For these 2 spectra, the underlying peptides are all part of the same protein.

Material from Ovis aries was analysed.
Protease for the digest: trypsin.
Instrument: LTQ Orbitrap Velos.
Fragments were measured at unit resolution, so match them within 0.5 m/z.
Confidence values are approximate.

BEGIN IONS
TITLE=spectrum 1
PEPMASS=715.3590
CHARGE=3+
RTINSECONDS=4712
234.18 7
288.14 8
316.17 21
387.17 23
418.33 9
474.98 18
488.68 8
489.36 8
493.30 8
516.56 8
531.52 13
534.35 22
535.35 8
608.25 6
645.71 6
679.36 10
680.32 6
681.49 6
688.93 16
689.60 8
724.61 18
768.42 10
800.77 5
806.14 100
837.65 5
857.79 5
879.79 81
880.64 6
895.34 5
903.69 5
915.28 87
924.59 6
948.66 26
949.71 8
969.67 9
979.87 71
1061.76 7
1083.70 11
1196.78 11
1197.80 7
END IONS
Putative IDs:
  DAEAFYASEVLPINFKDSK [99%]
Explained peaks: 234.18: y2 | 288.14: a3 | 316.17: b3 | 387.17: b4 | 474.98: y8++ | 531.52: y9++ | 534.35: b5 | 535.35: b5 13C | 645.71: y11++ | 679.36: b6-H2O | 688.93: y12++ | 724.61: y13++ | 768.42: b7 | 806.14: y14++ | 837.65: b8-H2O | 879.79: y15++ | 915.28: y16++ | 948.66: y8 | 949.71: y8 13C | 979.87: y17++ | 1061.76: y9 | 1083.70: b10 | 1196.78: b11 | 1197.80: b11 13C

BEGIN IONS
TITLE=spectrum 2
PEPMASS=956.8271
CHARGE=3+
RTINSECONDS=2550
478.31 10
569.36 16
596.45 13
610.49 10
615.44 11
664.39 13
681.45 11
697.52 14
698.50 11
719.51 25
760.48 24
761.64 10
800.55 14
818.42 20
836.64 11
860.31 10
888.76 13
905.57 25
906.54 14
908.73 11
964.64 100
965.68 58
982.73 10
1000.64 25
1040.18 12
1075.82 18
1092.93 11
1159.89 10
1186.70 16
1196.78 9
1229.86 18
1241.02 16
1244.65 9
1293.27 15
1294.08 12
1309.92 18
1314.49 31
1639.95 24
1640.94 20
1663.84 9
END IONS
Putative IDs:
  KIFTNDADFSGITNDHKPAVSQVVHK [99%]
Explained peaks: 610.49: y5 | 615.44: y11++ | 697.52: y6 | 719.51: b6 | 905.57: b8 | 906.54: b8 13C | 964.64: y9 | 965.68: y9 13C | 982.73: y18++ | 1040.18: y19++ | 1075.82: y20++ | 1196.78: b11 | 1229.86: y11 | 1241.02: y23++ | 1293.27: b24++ | 1314.49: y24++ | 1639.95: b15 | 1640.94: b15 13C

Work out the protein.
Uncharacterized protein (A0AC11BDH1).

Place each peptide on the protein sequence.
DAEAFYASEVLPINFKDSK (212-230), KIFTNDADFSGITNDHKPAVSQVVHK (390-415).

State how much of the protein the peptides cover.
45 of 475 residues covered (9%).